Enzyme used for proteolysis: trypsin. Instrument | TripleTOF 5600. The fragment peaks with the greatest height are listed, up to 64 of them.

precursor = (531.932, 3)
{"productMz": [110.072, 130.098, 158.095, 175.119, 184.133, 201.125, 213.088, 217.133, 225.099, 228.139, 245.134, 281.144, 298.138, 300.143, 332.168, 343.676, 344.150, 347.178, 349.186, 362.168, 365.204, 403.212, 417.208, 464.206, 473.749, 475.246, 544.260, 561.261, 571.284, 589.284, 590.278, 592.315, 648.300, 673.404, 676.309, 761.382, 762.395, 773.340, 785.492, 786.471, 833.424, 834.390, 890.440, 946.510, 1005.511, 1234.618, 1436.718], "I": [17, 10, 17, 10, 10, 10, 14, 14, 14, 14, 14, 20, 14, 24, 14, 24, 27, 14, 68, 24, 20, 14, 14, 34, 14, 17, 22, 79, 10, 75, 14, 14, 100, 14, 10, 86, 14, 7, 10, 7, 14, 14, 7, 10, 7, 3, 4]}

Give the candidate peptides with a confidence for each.
1) SHHLNPFLSPDSSR (confidence 99%)

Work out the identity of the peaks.
m/z 110.07: imm. H
m/z 158.10: y(1)-17
m/z 175.12: y(1)
m/z 201.13: internal LS
m/z 213.09: internal PD
m/z 225.10: b(2)
m/z 228.14: internal LN
m/z 245.13: y(2)-17
m/z 281.14: y(5)^2
m/z 332.17: y(3)-17
m/z 343.68: b(6)^2
m/z 344.15: b(3)-18
m/z 349.19: y(3)
m/z 362.17: b(3)
m/z 417.21: b(7)^2
m/z 464.21: y(4)
m/z 473.75: b(8)^2
m/z 475.25: b(4)
m/z 544.26: y(5)-17
m/z 561.26: y(5)
m/z 571.28: b(5)-18
m/z 589.28: b(5)
m/z 590.28: b(5) 13C
m/z 648.30: y(6)
m/z 761.38: y(7)
m/z 762.40: y(7) 13C
m/z 833.42: b(7)
m/z 890.44: y(8)-18
m/z 946.51: b(8)
m/z 1005.51: y(9)

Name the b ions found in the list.
b2, b3, b4, b5, b6, b7 and b8.

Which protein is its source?
DPP6 N-terminal domain-like protein (C24_LOCUS2217, A0A5S9VGT3), residues 363 to 376 (shared; other genes: 3).

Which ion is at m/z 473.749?
m/z 473.749 = b(8)^2; the first 8 residues (SHHLNPFL), charge 2+.